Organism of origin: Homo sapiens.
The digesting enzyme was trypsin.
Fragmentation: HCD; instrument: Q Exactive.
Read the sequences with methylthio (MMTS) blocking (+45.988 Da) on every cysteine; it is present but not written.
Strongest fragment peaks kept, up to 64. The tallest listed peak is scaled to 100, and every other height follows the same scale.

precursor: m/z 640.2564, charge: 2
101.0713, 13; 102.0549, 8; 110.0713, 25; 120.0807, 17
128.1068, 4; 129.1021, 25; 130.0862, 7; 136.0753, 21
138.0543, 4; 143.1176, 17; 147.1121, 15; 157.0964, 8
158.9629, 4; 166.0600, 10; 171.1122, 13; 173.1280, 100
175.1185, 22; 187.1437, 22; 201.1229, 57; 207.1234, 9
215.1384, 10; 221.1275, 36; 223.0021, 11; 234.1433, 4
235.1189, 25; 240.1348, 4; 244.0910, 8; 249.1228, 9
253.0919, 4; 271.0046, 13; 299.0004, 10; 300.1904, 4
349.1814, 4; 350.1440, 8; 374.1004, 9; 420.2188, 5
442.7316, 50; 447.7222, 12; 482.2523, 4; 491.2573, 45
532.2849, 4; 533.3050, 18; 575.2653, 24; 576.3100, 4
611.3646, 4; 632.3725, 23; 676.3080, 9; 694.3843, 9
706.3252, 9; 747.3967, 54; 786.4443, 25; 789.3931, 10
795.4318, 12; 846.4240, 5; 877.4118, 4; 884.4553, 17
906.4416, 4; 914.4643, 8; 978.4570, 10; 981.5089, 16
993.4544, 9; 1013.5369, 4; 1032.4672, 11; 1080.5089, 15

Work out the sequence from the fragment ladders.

The precursor at m/z 640.2564, charge 2+, has a neutral mass of 1278.498 Da.

Starting from water plus a proton (19.018), the y series reads from the C-terminus:
y1 175.1185: +156.1007 = R
y? 420.2188: +245.1003 = possibly M + N (order not shown)
y? 533.3050: +113.0862 = L/I
y? 632.3725: +99.0675 = V
y? 747.3967: +115.0242 = D
y? 884.4553: +137.0586 = H
y? 981.5089: +97.0536 = P
Subtracting the last y ion from MH+: 298.00 = maybe C(+45.99) + C(+45.99)

Sequence with mass gaps: {298.00}PHDVL{245.1003}R. Mass does not tell L from I, so L stands for either.

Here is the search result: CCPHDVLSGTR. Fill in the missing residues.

C(mmts)C(mmts) accounts for the 298.00 gap (calc. 297.994).
SGT accounts for the 245.1003 gap (calc. 245.101).
Its calculated mass is 1278.498 Da, and the precursor gives 1278.498.

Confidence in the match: confident
Identified fragments: y1 at 175.1185, y4 at 420.2188, y5 at 533.3050, y6 at 632.3725, y7 at 747.3967, y8 at 884.4553, y8²⁺ at 442.7316, y9 at 981.5089, y9²⁺ at 491.2573, b2 at 299.0004, y9-H2O²⁺ at 482.2523, a2 at 271.0046, internal VLS at 300.1904, internal PHD at 350.1440, imm H at 110.0713